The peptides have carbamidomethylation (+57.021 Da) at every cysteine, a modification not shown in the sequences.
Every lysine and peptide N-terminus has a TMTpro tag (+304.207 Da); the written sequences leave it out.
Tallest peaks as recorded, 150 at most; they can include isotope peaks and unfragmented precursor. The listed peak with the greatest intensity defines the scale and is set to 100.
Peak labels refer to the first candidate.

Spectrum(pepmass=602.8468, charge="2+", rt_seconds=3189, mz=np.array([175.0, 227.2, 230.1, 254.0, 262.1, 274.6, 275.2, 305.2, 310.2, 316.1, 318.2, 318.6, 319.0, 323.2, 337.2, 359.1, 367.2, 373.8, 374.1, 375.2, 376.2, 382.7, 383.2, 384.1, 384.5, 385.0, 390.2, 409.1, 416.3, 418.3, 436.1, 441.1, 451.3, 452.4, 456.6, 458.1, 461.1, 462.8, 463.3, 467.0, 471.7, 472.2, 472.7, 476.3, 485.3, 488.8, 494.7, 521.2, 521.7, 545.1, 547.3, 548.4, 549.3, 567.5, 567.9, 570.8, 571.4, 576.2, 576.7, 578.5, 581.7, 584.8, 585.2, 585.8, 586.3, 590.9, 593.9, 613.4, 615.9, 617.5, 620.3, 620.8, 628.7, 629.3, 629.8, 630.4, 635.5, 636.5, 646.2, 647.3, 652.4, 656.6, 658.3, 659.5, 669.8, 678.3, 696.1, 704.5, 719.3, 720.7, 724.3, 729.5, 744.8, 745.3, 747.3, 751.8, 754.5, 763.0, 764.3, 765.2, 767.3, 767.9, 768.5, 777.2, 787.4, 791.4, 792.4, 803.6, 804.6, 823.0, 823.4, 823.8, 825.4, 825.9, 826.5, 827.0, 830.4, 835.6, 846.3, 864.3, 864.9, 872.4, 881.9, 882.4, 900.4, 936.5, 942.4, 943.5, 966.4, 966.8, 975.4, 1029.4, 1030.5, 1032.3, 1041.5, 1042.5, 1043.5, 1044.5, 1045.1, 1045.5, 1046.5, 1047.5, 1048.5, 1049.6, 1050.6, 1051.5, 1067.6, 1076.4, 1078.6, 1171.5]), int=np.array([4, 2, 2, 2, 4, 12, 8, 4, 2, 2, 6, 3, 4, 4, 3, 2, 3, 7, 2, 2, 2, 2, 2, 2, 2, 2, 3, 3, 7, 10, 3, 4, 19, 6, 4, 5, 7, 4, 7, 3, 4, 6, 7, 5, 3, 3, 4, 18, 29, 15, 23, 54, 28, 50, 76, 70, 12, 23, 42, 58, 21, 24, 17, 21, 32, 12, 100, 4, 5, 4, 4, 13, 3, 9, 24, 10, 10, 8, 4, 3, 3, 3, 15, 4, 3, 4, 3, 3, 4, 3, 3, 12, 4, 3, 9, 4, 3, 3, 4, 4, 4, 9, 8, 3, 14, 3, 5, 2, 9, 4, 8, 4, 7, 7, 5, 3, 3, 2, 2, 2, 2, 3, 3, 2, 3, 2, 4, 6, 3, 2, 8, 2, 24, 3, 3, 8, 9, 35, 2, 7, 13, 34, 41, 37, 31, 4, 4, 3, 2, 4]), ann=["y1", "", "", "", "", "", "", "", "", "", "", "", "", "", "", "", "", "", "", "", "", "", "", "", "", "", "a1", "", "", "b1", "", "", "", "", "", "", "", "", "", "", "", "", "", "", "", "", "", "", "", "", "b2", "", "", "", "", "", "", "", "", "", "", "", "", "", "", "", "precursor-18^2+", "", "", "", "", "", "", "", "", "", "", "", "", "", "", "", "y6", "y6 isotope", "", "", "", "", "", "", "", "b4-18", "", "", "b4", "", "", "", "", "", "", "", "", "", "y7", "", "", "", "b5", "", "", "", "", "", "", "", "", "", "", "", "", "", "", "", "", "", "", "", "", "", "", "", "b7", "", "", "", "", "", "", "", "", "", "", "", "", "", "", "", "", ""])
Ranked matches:
- IEVTGPER 90%
Theoretical neutral mass: 1203.6784 Da; Error: +0.5 ppm; Cleavages seen: 5 of 7; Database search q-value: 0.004; Neutral mass: 1203.679 Da; Residues whose order the peaks leave open: V3-T4, P6-E7

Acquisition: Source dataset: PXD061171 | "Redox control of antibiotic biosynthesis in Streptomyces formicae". In terms of species, the sample is from Streptomyces formicae. Experimental condition: material: whole-cell biomass; medium: SFM agar; time: 5 days growth. The peptides result from digestion with trypsin. Instrument = Orbitrap Eclipse; fragmentation = CID. Fragment m/z values are accurate only to about 0.5.